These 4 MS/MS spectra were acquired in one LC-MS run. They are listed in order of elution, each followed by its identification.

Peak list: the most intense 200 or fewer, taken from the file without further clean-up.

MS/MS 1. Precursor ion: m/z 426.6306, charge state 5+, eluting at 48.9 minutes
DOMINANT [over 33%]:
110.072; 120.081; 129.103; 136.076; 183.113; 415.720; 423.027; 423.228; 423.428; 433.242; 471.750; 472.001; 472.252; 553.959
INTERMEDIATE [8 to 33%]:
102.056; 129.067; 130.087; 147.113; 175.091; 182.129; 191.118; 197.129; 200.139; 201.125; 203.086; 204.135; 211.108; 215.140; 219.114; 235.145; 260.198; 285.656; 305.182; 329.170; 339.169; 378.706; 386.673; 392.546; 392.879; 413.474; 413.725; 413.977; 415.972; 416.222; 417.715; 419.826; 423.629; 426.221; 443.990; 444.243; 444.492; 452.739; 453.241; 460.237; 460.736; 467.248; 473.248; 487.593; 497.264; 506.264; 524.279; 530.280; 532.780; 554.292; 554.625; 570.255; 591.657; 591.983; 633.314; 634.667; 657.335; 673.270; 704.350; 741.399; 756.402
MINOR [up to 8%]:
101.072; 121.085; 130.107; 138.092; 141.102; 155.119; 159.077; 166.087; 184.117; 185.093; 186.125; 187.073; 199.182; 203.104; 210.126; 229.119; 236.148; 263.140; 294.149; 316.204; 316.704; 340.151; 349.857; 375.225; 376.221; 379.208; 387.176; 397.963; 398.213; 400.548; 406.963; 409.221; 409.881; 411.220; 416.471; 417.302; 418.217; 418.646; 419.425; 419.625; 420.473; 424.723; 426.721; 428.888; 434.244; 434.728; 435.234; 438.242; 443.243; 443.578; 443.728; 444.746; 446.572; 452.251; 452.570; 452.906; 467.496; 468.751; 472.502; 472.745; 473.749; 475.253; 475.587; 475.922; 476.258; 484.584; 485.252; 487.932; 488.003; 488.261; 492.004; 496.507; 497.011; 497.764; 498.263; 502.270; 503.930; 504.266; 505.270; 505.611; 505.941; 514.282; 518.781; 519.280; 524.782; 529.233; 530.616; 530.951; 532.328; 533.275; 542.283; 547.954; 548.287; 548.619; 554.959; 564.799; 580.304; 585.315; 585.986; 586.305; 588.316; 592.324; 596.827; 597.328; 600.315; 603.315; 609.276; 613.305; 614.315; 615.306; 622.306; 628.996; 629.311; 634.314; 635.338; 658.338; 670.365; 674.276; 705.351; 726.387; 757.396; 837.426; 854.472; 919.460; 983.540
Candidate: QVEIAQREGAKYVSHGATGK
How sure: secure
Close rivals: none close
Formula: C91H149N29O30
From protein: Argininosuccinate synthase (ASS1, P00966)
Assigned peaks: 101.072 = a1; 102.056 = imm. E; 110.072 = imm. H; 129.103 = y1-H2O; 130.087 = y1-NH3; 130.107 = y1-H2O isotope; 136.076 = imm. Y; 147.113 = y1; 186.125 = y2-H2O; 200.139 = a2; 204.135 = y2; 210.126 = b2-H2O; 211.108 = b2-NH3; 285.656 = y6++; 305.182 = y3; 329.170 = y7++; 339.169 = b3-H2O; 340.151 = b3-NH3; 349.857 = y10+++; 376.221 = y4; 378.706 = y8++; 379.208 = y8++ isotope; 392.546 = y12+++; 392.879 = y12+++ isotope; 423.027 = p-H2O^5; 423.228 = p-NH3^5; 423.428 = p-NH3^5 isotope; 423.629 = p-NH3^5 2nd isotope; 433.242 = y5; 434.244 = y5 isotope; 452.251 = b4-H2O; 453.241 = b4-NH3; 460.237 = y9++; 460.736 = y9++ isotope; 468.751 = b8-H2O++; 485.252 = internal AQRE; 487.593 = y14+++; 487.932 = y14+++ isotope; 497.264 = b9-H2O++; 497.764 = b9-H2O++ isotope; 498.263 = b9-H2O++ 2nd isotope; 506.264 = b9++; 524.279 = y10++; 524.782 = y10++ isotope; 530.280 = y15+++; 530.616 = y15+++ isotope; 530.951 = y15+++ 2nd isotope; 532.780 = b10-H2O++; 533.275 = b10-NH3++; 553.959 = y16+++; 554.292 = y16+++ isotope; 554.625 = y16+++ 2nd isotope; 554.959 = y16+++ 3rd isotope; 588.316 = y12++; 591.657 = y17+++; 596.827 = b11-H2O++; 634.667 = y18+++; 657.335 = y7; 658.338 = y7 isotope; 756.402 = y8; 919.460 = y9

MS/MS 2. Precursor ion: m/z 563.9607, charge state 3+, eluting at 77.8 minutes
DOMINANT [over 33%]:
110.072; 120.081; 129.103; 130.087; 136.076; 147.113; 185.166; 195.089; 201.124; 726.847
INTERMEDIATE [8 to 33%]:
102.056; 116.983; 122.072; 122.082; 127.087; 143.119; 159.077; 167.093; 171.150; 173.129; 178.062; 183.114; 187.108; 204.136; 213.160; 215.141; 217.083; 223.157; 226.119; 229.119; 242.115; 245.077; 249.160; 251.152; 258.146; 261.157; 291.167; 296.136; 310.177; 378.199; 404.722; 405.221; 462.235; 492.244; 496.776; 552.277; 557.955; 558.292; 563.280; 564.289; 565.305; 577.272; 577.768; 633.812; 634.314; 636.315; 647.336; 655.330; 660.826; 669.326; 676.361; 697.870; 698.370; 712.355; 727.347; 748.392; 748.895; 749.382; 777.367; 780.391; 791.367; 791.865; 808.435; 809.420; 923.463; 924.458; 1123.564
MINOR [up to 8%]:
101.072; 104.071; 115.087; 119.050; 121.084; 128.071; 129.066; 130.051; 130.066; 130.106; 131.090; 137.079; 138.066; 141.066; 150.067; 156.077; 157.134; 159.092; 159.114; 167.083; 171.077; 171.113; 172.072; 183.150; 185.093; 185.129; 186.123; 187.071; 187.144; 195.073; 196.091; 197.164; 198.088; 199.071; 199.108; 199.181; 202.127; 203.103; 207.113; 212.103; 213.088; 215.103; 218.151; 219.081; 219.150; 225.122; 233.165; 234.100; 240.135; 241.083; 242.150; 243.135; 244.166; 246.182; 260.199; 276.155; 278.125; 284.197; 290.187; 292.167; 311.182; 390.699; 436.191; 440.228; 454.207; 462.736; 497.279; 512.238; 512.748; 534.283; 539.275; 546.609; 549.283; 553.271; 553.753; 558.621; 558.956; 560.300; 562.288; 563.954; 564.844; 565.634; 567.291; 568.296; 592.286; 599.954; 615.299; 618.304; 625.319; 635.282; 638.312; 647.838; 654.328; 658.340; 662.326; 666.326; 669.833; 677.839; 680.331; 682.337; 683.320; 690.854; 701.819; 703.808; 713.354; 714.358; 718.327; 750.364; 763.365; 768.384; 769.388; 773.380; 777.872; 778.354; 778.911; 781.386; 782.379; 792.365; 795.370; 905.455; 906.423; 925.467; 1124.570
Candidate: GHTTGLSLN[Deamidated]NDRLYK
How sure: probable
Close rivals: none close
Formula: C72H116N22O25
From protein: Microsomal triglyceride transfer protein large subunit (MTTP, P55157)
Assigned peaks: 110.072 = imm. H; 129.103 = y1-H2O; 130.087 = y1-NH3; 131.090 = y1-NH3 isotope; 136.076 = imm. Y; 137.079 = imm. Y isotope; 147.113 = y1; 167.093 = a2; 195.089 = b2; 196.091 = b2 isotope; 240.135 = internal GLS-H2O; 258.146 = internal GLS; 278.125 = b3-H2O; 290.187 = y4++; 292.167 = y2-H2O; 296.136 = b3; 310.177 = y2; 311.182 = y2 isotope; 404.722 = y6++; 405.221 = y6++ isotope; 436.191 = b5-H2O; 454.207 = b5; 462.235 = y7++; 462.736 = y7++ isotope; 549.283 = b6-H2O; 557.955 = p-H2O+++; 558.292 = p-H2O+++ isotope; 558.621 = p-H2O+++ 2nd isotope; 558.956 = p-H2O+++ 3rd isotope; 562.288 = y9++; 567.291 = b6; 568.296 = b6 isotope; 636.315 = b7-H2O; 654.328 = b7; 682.337 = b13-NH3++; 690.854 = b13++; 697.870 = y12++; 698.370 = y12++ isotope; 748.392 = y13++; 748.895 = y13++ isotope; 808.435 = y6; 905.455 = y7-H2O; 923.463 = y7; 924.458 = y7 isotope; 925.467 = y7 2nd isotope

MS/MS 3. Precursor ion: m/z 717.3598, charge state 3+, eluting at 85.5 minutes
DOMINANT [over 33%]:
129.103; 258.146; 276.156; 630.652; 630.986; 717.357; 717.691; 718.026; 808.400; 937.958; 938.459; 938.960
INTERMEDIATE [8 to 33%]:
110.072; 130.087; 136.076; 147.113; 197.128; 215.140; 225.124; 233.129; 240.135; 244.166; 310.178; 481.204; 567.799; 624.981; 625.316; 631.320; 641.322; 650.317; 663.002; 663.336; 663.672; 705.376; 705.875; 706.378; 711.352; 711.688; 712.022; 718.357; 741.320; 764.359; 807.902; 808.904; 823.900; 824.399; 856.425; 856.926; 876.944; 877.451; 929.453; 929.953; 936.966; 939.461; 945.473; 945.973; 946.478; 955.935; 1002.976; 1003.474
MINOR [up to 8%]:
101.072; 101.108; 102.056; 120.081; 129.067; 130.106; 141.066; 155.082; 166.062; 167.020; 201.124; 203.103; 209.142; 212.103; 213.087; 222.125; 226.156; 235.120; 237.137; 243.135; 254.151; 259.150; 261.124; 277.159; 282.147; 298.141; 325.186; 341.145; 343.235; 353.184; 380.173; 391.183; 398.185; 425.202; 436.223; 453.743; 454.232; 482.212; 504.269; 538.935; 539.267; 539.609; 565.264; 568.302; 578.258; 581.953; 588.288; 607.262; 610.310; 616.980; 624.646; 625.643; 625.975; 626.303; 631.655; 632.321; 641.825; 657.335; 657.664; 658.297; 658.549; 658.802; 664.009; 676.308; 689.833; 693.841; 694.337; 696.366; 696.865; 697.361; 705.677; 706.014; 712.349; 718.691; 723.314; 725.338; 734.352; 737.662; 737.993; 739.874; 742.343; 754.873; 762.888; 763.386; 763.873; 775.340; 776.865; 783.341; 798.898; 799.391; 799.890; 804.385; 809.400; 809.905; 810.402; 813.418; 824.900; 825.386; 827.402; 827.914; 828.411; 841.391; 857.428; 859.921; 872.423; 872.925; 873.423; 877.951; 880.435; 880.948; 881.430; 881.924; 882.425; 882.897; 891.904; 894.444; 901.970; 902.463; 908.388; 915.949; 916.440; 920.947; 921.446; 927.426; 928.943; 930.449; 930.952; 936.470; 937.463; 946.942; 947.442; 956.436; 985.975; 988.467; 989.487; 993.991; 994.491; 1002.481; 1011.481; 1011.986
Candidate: YPHVEDYRRTVTEIDEK
How sure: secure
Close rivals: none close
Formula: C94H144N26O32
From protein: Proteasome activator complex subunit 3 (PSME3, P61289)
Assigned peaks: 101.108 = imm. K; 102.056 = imm. E; 110.072 = imm. H; 129.103 = y1-H2O; 130.087 = y1-NH3; 130.106 = y1-H2O isotope; 136.076 = imm. Y; 147.113 = y1; 201.124 = internal TV; 209.142 = internal HV-CO; 215.140 = internal EI-CO; 225.124 = internal EI-H2O; 233.129 = a2; 235.120 = internal PH; 237.137 = internal HV; 243.135 = internal EI; 258.146 = y2-H2O; 259.150 = y2-H2O isotope; 261.124 = b2; 276.156 = y2; 277.159 = y2 isotope; 380.173 = b3-H2O; 391.183 = y3; 398.185 = b3; 481.204 = internal HVED; 482.212 = internal HVED isotope; 504.269 = y4; 578.258 = internal PHVED; 630.652 = y15+++; 630.986 = y15+++ isotope; 631.320 = y15+++ 2nd isotope; 631.655 = y15+++ 3rd isotope; 650.317 = b10-H2O++; 663.002 = y16+++; 663.336 = y16+++ isotope; 663.672 = y16+++ 2nd isotope; 664.009 = y16+++ 3rd isotope; 696.366 = y11-H2O++; 696.865 = y11-NH3++; 697.361 = y11-NH3++ isotope; 705.376 = y11++; 705.875 = y11++ isotope; 706.378 = y11++ 2nd isotope; 711.352 = p-H2O+++; 711.688 = p-NH3+++; 712.022 = p-NH3+++ isotope; 717.357 = p+++; 717.691 = p+++ isotope; 718.026 = p+++ 2nd isotope; 718.357 = p+++ 3rd isotope; 723.314 = b6-H2O; 734.352 = y6; 741.320 = b6; 762.888 = y12++; 763.386 = y12++ isotope; 823.900 = b13++; 824.399 = b13++ isotope; 824.900 = b13++ 2nd isotope; 827.402 = y13++; 876.944 = y14++; 877.451 = y14++ isotope; 877.951 = y14++ 2nd isotope; 929.453 = b15-NH3++; 929.953 = b15-NH3++ isotope; 930.449 = b15-NH3++ 2nd isotope; 930.952 = b15-NH3++ 3rd isotope; 936.470 = y15-H2O++; 936.966 = y15-NH3++; 937.463 = y15-NH3++ isotope; 937.958 = b15++; 938.459 = b15++ isotope; 938.960 = b15++ 2nd isotope; 939.461 = b15++ 3rd isotope; 945.473 = y15++; 945.973 = y15++ isotope; 946.478 = y15++ 2nd isotope; 993.991 = y16++; 994.491 = y16++ isotope; 1002.481 = b16++; 1002.976 = b16++ isotope; 1003.474 = b16++ 2nd isotope

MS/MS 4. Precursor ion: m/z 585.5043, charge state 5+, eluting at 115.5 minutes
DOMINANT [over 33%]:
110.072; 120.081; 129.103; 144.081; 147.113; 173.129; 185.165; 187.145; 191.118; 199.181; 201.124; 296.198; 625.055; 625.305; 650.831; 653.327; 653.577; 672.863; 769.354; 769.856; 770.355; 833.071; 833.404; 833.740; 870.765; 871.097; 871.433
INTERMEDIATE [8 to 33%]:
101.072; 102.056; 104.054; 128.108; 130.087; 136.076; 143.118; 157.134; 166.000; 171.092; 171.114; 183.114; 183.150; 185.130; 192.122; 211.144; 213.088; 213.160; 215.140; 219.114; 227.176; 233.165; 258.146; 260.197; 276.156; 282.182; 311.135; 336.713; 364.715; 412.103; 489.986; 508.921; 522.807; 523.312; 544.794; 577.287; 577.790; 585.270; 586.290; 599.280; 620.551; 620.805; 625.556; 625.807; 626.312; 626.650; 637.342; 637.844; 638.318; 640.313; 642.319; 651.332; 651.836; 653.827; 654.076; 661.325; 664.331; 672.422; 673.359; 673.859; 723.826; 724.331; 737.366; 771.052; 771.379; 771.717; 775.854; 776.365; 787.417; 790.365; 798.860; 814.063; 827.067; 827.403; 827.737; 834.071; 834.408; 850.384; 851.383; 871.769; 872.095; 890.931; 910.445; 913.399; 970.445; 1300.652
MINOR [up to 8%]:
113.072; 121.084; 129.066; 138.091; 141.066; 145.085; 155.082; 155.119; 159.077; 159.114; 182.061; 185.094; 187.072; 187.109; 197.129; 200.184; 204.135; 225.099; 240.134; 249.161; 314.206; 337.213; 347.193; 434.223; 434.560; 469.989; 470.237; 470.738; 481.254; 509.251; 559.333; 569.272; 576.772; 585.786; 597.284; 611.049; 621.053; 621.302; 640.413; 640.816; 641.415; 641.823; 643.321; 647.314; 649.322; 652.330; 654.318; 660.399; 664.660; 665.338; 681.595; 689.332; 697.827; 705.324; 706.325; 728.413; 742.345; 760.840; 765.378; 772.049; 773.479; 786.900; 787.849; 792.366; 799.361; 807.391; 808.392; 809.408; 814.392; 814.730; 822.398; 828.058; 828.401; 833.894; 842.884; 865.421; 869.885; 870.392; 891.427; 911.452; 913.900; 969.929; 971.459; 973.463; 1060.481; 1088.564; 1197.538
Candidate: VTILGETAERLSESHPDATEDLQRQK
How sure: probable
Close rivals: none close
Formula: C122H203N37O46
From protein: Spectrin alpha chain, erythrocytic 1 (SPTA1, P02549)
Assigned peaks: 101.072 = imm. Q; 102.056 = imm. E; 110.072 = imm. H; 129.103 = y1-H2O; 130.087 = y1-NH3; 138.091 = y2++; 147.113 = y1; 173.129 = a2; 183.114 = b2-H2O; 201.124 = b2; 258.146 = y2-NH3; 296.198 = b3-H2O; 314.206 = b3; 336.713 = y5++; 337.213 = y5++ isotope; 434.223 = y11+++; 434.560 = y11+++ isotope; 508.921 = y13+++; 509.251 = y13+++ isotope; 544.794 = y9++; 559.333 = y4; 641.823 = y11-H2O++; 642.319 = y11-NH3++; 650.831 = y11++; 651.332 = y11++ isotope; 651.836 = y11++ 2nd isotope; 672.422 = y5; 737.366 = y19+++; 771.052 = y20+++; 771.379 = y20+++ isotope; 771.717 = y20+++ 2nd isotope; 772.049 = y20+++ 3rd isotope; 814.063 = y21+++; 814.392 = y21+++ isotope; 814.730 = y21+++ 2nd isotope; 833.071 = y22+++; 833.404 = y22+++ isotope; 833.740 = y22+++ 2nd isotope; 834.071 = y22+++ 3rd isotope; 870.765 = y23+++; 871.097 = y23+++ isotope; 871.433 = y23+++ 2nd isotope; 871.769 = y23+++ 3rd isotope; 1088.564 = y9; 1300.652 = y11

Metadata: Derived from Homo sapiens. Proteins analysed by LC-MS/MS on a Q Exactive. Sample details: method: Q Exactive, LC-MS/MS. The sample was digested using trypsin. The experiment used HCD for fragmentation.